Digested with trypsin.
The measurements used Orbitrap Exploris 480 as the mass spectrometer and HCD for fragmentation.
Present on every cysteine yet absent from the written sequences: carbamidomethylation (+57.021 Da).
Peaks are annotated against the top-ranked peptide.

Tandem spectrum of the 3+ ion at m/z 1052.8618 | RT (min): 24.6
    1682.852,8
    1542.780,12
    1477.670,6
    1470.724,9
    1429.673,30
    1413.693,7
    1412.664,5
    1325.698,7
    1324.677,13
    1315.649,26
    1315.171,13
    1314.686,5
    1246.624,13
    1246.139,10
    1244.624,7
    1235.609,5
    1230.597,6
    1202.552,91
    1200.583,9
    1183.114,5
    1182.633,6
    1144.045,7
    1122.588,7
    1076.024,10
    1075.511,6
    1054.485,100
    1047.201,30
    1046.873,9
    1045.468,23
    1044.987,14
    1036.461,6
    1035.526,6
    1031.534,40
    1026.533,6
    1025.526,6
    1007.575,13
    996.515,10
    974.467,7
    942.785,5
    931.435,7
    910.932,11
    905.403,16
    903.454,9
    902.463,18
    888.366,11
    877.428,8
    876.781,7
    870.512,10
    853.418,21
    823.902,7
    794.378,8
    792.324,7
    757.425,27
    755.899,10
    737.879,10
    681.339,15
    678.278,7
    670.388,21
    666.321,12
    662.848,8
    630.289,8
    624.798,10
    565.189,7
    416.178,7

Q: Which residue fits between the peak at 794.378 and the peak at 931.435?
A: They sit 137.057 apart, and that matches histidine (H) (residue mass 137.059).

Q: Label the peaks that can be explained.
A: y7 670.39; y8 +S 757.43; y9 +I 870.51; y10 +H 1007.58; y11 +D 1122.59; y13 +TT 1324.68; y13^2 662.85; y15^2 +SV 755.90; y17 +GD 1682.85; y25^2 1246.14; y26^2 +H 1314.69; b4 416.18; b6 +IH 666.32; b8 +GA 794.38; b9 +H 931.44; b12^2 +VM(+15.99)A 624.80; b13^2 +L 681.34; b14^2 +L 737.88; b16^2 +GD 823.90; b21^2 1075.51; b22^2 +H 1144.05; b23^2 +I 1200.58; b28^2 1413.69; b24-17^2 1235.61; p-64^3 1031.53; p-18^3 1046.87; p-17^3 1047.20

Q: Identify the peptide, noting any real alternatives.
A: ATQDIHGAHVM(+15.99)ALLGDSVTTDHISPAGNIAK, almost certain

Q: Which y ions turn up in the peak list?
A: y7, y8, y9, y10, y11, y13, y15, y17, y25 and y26.

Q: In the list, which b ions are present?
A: b4, b6, b8, b9, b12, b13, b14, b16, b21, b22, b23 and b28.